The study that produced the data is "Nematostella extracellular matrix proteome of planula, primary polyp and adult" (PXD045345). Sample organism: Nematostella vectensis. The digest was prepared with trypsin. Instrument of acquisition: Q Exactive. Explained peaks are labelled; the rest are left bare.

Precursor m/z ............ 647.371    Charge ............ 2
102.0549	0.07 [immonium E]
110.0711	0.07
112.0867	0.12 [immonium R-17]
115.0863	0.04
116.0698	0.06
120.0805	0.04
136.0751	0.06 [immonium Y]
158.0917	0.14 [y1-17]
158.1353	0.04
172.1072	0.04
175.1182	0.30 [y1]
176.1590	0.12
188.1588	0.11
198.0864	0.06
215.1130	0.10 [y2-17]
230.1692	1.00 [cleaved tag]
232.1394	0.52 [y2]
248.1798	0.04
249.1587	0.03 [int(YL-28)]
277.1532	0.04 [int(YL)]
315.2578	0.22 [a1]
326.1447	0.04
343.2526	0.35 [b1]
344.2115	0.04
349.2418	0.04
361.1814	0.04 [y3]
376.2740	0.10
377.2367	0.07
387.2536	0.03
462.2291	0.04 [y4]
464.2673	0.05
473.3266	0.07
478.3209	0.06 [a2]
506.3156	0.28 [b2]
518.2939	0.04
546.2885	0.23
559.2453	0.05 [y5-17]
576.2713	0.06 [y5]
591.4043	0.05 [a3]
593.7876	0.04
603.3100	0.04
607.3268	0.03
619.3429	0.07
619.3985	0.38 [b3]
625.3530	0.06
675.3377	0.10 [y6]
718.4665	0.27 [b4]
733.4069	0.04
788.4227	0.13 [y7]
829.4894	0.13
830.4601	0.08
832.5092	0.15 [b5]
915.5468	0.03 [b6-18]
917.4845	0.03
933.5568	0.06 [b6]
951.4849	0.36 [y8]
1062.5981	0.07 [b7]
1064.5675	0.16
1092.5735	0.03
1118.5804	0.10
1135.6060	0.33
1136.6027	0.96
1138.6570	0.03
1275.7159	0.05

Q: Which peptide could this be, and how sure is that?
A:
1. (+229.16)-LYLVNTEGR (confidence 99%)